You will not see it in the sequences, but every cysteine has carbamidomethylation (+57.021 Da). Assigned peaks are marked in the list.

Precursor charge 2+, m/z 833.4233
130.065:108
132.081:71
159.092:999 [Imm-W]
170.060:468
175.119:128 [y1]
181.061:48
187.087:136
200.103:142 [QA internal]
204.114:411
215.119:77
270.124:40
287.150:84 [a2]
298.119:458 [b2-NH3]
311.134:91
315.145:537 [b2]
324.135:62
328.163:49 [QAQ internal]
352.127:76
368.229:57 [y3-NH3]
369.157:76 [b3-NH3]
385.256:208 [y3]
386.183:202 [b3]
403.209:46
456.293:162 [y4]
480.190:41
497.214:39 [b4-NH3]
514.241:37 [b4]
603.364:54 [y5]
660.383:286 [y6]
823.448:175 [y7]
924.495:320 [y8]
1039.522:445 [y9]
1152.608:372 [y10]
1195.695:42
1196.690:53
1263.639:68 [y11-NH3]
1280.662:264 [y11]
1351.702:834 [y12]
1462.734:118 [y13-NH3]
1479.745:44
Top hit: WQAQLDTYGFAPIR
Match confidence: firm, 99%
Chemical formula: C78H112N20O21; Error: +0.6 ppm; Bond coverage: 11 of 13; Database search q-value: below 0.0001; Source protein: Biotin--[acetyl-CoA-carboxylase] ligase (birA, P29906); Organism: Paracoccus denitrificans; Stretches of unproven order: W1-Q2, P12-I13

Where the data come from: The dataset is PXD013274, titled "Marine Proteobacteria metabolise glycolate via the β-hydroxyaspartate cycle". Organism of origin: Paracoccus denitrificans PD1222. Sample conditions: strain: PD1222; material: cells; time: mid-exponential phase; extract: SDS lysate, tryptic peptides (SP3). The proteins had been digested by trypsin. The experiment used Q Exactive as its mass spectrometer.